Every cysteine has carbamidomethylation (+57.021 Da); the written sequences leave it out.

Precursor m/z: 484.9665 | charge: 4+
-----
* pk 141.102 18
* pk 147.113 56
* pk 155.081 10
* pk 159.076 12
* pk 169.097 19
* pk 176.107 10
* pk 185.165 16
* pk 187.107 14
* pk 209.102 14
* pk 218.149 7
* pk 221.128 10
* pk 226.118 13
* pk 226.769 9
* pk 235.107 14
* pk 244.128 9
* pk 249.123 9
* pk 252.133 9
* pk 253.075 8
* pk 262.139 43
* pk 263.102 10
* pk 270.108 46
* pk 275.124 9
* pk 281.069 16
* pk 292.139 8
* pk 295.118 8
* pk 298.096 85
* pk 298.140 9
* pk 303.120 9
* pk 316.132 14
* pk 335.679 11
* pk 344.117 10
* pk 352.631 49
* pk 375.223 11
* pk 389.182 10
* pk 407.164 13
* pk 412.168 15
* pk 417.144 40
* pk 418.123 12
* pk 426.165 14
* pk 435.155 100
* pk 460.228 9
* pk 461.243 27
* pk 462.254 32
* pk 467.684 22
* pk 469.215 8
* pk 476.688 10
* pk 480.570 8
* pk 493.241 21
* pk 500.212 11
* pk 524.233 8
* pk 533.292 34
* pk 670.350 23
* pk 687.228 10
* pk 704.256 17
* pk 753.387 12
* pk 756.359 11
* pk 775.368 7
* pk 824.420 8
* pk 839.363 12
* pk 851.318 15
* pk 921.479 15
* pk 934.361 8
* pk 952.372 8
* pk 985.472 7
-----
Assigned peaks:
435.16 b3
298.10 b2
147.11 y1
352.63 b6(2+)
270.11 internal PGD
262.14 y2
417.14 b3-H2O
533.29 y5
462.25 y4
461.24 y9-CH4SO(2+)
670.35 y6
467.68 b8-H2O(2+)
493.24 y9(2+)
169.10 internal PA
141.10 internal PA-CO
704.26 b6
921.48 y9-CH4SO
851.32 b7
235.11 internal DF-CO
316.13 internal PAM[Oxidation]
426.17 b7(2+)
209.10 internal HA
407.16 a3
753.39 y7-CH4SO
159.08 internal AS
375.22 y3
335.68 y6(2+)
155.08 internal PG
221.13 internal FT-CO
476.69 b8(2+)
263.10 internal DF
244.13 y2-H2O
275.12 internal HH
249.12 internal FT
824.42 y8-CH4SO
295.12 b5(2+)
469.22 y13(3+)
952.37 b8
292.14 internal HPG
934.36 b8-H2O
985.47 y9
Rank 1: CHHPGDFTPAM[Oxidation]HASLDK (80%) / CHHPGDFTP[Oxidation]AMHASLDK (20%)
Positional isomers that this scan does not fully resolve.

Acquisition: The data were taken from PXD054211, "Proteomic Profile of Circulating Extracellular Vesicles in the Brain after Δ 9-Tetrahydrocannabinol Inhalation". The sample was prepared from Rattus norvegicus. Cleaved with trypsin. Instrument: Q Exactive HF-X.